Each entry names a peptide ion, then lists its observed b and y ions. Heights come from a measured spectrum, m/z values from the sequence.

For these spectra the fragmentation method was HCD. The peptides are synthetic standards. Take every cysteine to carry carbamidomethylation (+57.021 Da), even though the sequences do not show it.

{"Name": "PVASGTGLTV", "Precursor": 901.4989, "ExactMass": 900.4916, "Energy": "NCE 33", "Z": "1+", "mz_array": [197.128,219.134,268.166,332.218,355.198,389.239,412.219,513.267,547.309,570.288,634.341,683.372,705.378,784.420], "intensity_array": [89,27,100,4,57,2,36,25,5,52,9,30,7,12], "assignment": ["b2","y2","b3","y3","b4","y4","b5","b6","y6","b7","y7","b8","y8","b9"]}

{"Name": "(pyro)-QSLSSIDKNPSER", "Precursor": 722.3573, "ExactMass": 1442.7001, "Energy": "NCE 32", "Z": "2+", "mz_array": [175.119,199.071,304.162,312.155,365.696,391.194,399.187,423.209,479.751,486.219,488.246,523.267,566.783,602.289,623.325,666.841,730.384,845.411,956.468,958.495,1045.527,1132.559], "intensity_array": [30,3,5,30,6,9,35,5,11,7,100,20,23,67,7,4,51,83,13,30,23,14], "assignment": ["y1","b2","y2","b3","y6++","y3","b4","y7++","y8++","b5","y4","y9++","y10++","y5","y11++","y12++","y6","y7","b9","y8","y9","y10"]}

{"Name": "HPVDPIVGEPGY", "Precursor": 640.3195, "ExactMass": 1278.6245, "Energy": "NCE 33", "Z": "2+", "mz_array": [182.081,235.119,239.103,334.187,336.155,379.713,408.224,449.214,546.267,659.351,758.420,815.441,944.484,1098.558], "intensity_array": [6,10,9,3,100,2,1,13,3,9,8,7,35,1], "assignment": ["y1","b2","y2","b3","y3","b7++","b8++","b4","b5","b6","b7","b8","b9","b11"]}

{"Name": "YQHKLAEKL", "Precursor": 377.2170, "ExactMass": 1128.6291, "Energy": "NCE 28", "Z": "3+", "mz_array": [132.102,260.197,279.145,287.184,292.129,335.687,351.231,389.239,419.761,429.188,435.727,460.277,483.790,499.775,557.283,573.361,670.367,701.456,741.404,870.447], "intensity_array": [42,60,8,4,27,13,11,18,100,27,9,75,14,12,16,40,7,31,8,11], "assignment": ["y1","y2","b4++","y5++","b2","b5++","y6++","y3","y7++","b3","b7++","y4","y8++","b8++","b4","y5","b5","y6","b6","b7"]}

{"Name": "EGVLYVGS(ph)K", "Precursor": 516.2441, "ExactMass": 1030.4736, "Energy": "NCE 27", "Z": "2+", "mz_array": [147.113,187.071,286.140,314.111,371.133,399.224,470.201,562.287,633.264,661.356,718.377,746.348,845.417,902.438], "intensity_array": [12,37,38,4,21,8,60,4,100,3,7,64,7,8], "assignment": ["y1","b2","b3","y2","y3","b4","y4","b5","y5","b6","b7","y6","y7","y8"]}

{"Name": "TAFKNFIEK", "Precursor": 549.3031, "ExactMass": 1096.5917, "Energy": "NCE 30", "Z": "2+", "mz_array": [147.113,173.092,276.155,320.160,389.239,389.727,463.261,498.779,536.308,562.298,650.351,709.367,778.446,822.451,925.514,951.493,996.551], "intensity_array": [25,46,18,4,9,3,48,13,30,4,8,5,42,4,100,5,12], "assignment": ["y1","b2","y2","b3","y3","y6++","y7++","y8++","y4","b5","y5","b6","y6","b7","y7","b8","y8"]}

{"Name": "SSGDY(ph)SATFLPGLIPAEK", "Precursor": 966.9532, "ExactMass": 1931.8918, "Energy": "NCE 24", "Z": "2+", "mz_array": [147.113,276.155,347.120,444.245,557.329,590.149,677.181,727.435,748.219,824.488,849.266,937.572,996.335,1084.640,1109.419,1185.688,1206.471,1256.725,1343.757,1376.577,1489.661], "intensity_array": [1,1,2,77,11,7,2,2,7,100,6,32,12,15,31,18,1,6,6,7,19], "assignment": ["y1","y2","b4","y4","y5","b5","b6","y7","b7","y8","b8","y9","b9","y10","b10","y11","b11","y12","y13","b13","b14"]}

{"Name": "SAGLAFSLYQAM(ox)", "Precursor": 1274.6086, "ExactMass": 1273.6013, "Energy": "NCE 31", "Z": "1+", "mz_array": [166.053,237.090,329.182,365.149,400.219,528.212,547.287,634.320], "intensity_array": [35,100,38,44,86,44,35,33], "assignment": ["y1","y2","b4","y3","b5","y4","b6","b7"]}

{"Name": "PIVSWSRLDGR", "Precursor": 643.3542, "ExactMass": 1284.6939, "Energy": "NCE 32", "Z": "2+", "mz_array": [175.119,211.144,232.140,310.213,538.286,1054.568], "intensity_array": [9,27,100,5,5,64], "assignment": ["y1","b2","y2","b3","y9++","b9"]}

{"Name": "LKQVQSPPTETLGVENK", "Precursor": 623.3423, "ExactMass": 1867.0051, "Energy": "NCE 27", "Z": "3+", "mz_array": [147.113,242.186,261.156,330.190,342.706,370.245,380.714,390.198,391.232,439.758,469.313,489.267,490.282,544.285,546.288,554.803,592.812,597.372,605.327,636.328,659.372,661.869,684.404,690.380,700.357,739.914,760.420,781.457,813.920,877.968,889.463,979.557,990.510,1087.563,1108.600,1184.616,1209.647,1271.648], "intensity_array": [3,17,14,5,3,7,4,12,9,2,9,11,6,12,100,5,95,26,14,18,28,6,38,2,1,1,34,5,3,3,17,5,14,27,5,6,7,3], "assignment": ["y1","b2","y2","y6++","b6++","b3","y7++","y3","b7++","b8++","b4","y4","b9++","y10++","y5","b10++","y11++","b5","b11++","y12++","y6","b12++","b6","b13++","y13++","b14++","y7","b7","y15++","y16++","y8","b9","y9","y10","b10","y11","b11","y12"]}

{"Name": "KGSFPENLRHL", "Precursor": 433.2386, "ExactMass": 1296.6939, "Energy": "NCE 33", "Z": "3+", "mz_array": [132.102,186.124,259.142,269.161,269.677,273.156,326.698,391.219,420.224,425.262,439.746,513.280,515.277,517.277,538.346,556.796,583.807,585.307,646.320,652.389,760.362,781.432,873.446,878.484,1025.553,1029.548], "intensity_array": [24,6,2,18,7,3,8,3,56,29,100,17,13,5,26,3,10,17,7,53,2,24,1,54,2,2], "assignment": ["y1","b2","b5++","y2","y4++","b3","y5++","y6++","b4","y3","y7++","y8++","b9++","b5","y4","y9++","b10++","y10++","b6","y5","b7","y6","b8","y7","y8","b9"]}

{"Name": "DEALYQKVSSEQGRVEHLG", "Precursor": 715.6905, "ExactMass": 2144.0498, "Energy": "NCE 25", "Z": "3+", "mz_array": [189.123,245.077,316.114,326.182,429.198,448.241,556.278,592.261,599.794,649.328,713.376,720.320,767.416,777.405,848.415,858.937,895.474,910.445,915.479,947.483,950.997,978.974,1198.581], "intensity_array": [29,43,73,12,29,6,4,7,19,20,34,6,5,38,4,100,4,47,29,3,28,95,4], "assignment": ["y2","b2","b3","y3","b4","y8++","y10++","b5","y11++","y12++","y13++","b6","y7","y14++","b7","y15++","y8","b16++","y16++","b8","y17++","b17++","y11"]}